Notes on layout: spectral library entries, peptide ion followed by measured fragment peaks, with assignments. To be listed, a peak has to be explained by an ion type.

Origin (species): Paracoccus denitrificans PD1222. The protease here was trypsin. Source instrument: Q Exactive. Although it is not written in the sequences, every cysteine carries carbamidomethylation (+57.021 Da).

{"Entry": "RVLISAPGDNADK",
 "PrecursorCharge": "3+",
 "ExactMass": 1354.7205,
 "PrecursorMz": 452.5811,
 "ms2": [[112.087, 2, "imm R-NH3"], [120.081, 7, "b2-NH3^2+"], [127.087, 5, "int PG-CO"], [129.103, 21, "y1-H2O"], [130.086, 13, "y1-NH3"], [131.082, 5, "int SA-CO"], [141.067, 1, "int SA-H2O"], [147.113, 18, "y1"], [155.081, 8, "int PG"], [159.076, 6, "int SA"], [173.129, 2, "int IS-CO"], [183.113, 9, "int IS-H2O"], [185.165, 17, "int VL-CO"], [186.087, 11, "int NA"], [187.071, 4, "int AD"], [201.124, 2, "int IS"], [213.160, 11, "int VL"], [226.119, 2, "int APG"], [228.181, 2, "a2"], [230.078, 3, "int DN"], [256.176, 6, "b2"], [262.140, 11, "y2"], [270.109, 11, "int PGD"], [276.186, 11, "b5-H2O^2+"], [287.098, 4, "int GDN"], [301.113, 2, "int DNA"], [333.178, 5, "y3"], [341.146, 1, "int APGD"], [341.266, 8, "a3"], [352.235, 2, "b3-NH3"], [358.134, 2, "int GDNA"], [358.664, 100, "y7^2+"], [369.261, 44, "b3"], [384.153, 9, "int PGDN"], [430.195, 4, "y4-NH3"], [447.220, 15, "y4"], [454.350, 13, "a4"], [455.190, 12, "int PGDNA"], [482.346, 21, "b4"], [541.380, 10, "a5"], [551.367, 73, "b5-H2O"], [562.246, 10, "y5"], [569.378, 45, "b5"], [570.216, 23, "int PGDNAD"], [612.420, 57, "a6"], [619.267, 50, "y6"], [622.399, 2, "b6-H2O"], [640.414, 43, "b6"], [698.306, 5, "y7-H2O"], [699.298, 5, "y7-NH3"], [716.321, 73, "y7"], [787.362, 2, "y8"], [874.388, 2, "y9"]]}
Match confidence: 99%

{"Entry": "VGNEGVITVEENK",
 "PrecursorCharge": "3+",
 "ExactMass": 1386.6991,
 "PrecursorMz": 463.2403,
 "ms2": [[102.056, 22, "imm E"], [129.103, 100, "a2"], [130.087, 19, "y1-NH3"], [147.113, 38, "y1"], [157.097, 18, "b2"], [244.130, 20, "y2-NH3"], [261.156, 67, "y2"], [271.141, 17, "b3"], [283.103, 6, "int GNE-H2O"], [301.114, 23, "int GNE"], [330.166, 5, "int TVE"], [372.188, 38, "y3-H2O"], [390.200, 24, "y3"], [400.184, 12, "b4"], [429.211, 7, "a5"], [440.178, 47, "b5-NH3"], [457.203, 21, "b5"], [501.232, 37, "y4-H2O"], [519.242, 81, "y4"], [528.278, 17, "a6"], [539.249, 55, "b6-NH3"], [556.273, 18, "b6"], [618.310, 55, "y5"], [719.357, 91, "y6"], [814.423, 6, "y7-H2O"], [832.441, 15, "y7"]]}
Match confidence: 99%

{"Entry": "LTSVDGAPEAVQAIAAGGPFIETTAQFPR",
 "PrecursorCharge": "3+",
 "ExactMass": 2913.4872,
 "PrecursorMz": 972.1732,
 "ms2": [[215.139, 10, "b2"], [217.134, 22, "int PF-CO"], [228.136, 8, "int VQ"], [245.129, 27, "int PF"], [272.173, 52, "y2"], [284.162, 8, "b3-H2O"], [298.140, 10, "int APE"], [358.210, 8, "int PFI"], [383.231, 8, "b4-H2O"], [419.241, 38, "y3"], [516.273, 11, "b5"], [525.271, 34, "int PEAVQ"], [547.301, 11, "y4"], [596.302, 23, "y10-H2O^2+"], [618.338, 9, "y5"], [626.315, 26, "b7-H2O"], [644.326, 21, "b7"], [653.846, 8, "y11^2+"], [719.384, 26, "y6"], [820.437, 57, "y7"], [949.476, 90, "y8"], [966.496, 10, "precursor-NH3^3+"], [1062.557, 29, "y9"], [1239.618, 41, "b13"], [1306.684, 79, "y11"], [1363.709, 43, "y12"], [1420.722, 100, "y13"], [1491.757, 42, "y14"], [1562.793, 44, "y15"]]}
Match confidence: 99%